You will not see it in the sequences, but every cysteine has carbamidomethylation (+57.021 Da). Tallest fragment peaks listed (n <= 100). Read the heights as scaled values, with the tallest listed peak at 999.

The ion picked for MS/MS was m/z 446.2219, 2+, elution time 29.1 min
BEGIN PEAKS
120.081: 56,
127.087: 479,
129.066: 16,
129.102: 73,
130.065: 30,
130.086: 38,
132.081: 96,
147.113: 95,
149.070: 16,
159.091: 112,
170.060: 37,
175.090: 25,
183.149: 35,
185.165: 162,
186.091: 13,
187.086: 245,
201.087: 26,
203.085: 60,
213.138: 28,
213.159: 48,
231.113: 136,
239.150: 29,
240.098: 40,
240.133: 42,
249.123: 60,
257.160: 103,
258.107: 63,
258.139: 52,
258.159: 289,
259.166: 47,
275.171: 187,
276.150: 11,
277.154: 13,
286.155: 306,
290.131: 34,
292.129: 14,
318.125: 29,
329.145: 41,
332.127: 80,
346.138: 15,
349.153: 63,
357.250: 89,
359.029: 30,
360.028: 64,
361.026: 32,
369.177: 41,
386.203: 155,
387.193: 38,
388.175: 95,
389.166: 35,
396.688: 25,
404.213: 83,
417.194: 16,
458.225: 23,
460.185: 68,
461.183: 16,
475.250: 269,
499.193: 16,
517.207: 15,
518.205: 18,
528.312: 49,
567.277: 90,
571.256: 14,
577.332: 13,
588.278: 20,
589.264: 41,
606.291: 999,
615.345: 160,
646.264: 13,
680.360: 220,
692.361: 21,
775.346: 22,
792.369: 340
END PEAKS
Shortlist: {"VWMAEQK": 0.99}
Formula: C40H62N10O11S | Precursor mass error: -3.1 ppm | Explained intensity: 59% | From protein: Corepressor interacting with RBPJ 1 (CIR1, Q86X95) | Position in protein: 25-31 | Taxon: Homo sapiens | Order not fixed by the main ion series: none
Fragment assignments: y1 (147.113); y2 (275.171); y3 (404.213); y4 (475.250); y5 (606.291); y6 (792.369); y6 2+ (396.688); b2 (286.155); b3 (417.194); y1-H2O (129.102); y1-NH3 (130.086); y2-H2O (257.160); y3-H2O (386.203); y4-NH3 (458.225); y5-H2O (588.278); y5-NH3 (589.264); y6-NH3 (775.346); y6-NH3 2+ (388.175); a2 (258.159); int MA-CO (175.090); int AE (201.087); int MA (203.085); int EQ-H2O (240.098); int EQ (258.107); int WM-CO (290.131); int WM (318.125); int AEQ (329.145); int MAE (332.127); int WMA (389.166); int MAEQ (460.185); int WMAE (518.205); imm W (159.091)

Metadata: Material from Homo sapiens was analysed. Peptides were generated by digestion with trypsin. Method used for fragmentation: HCD.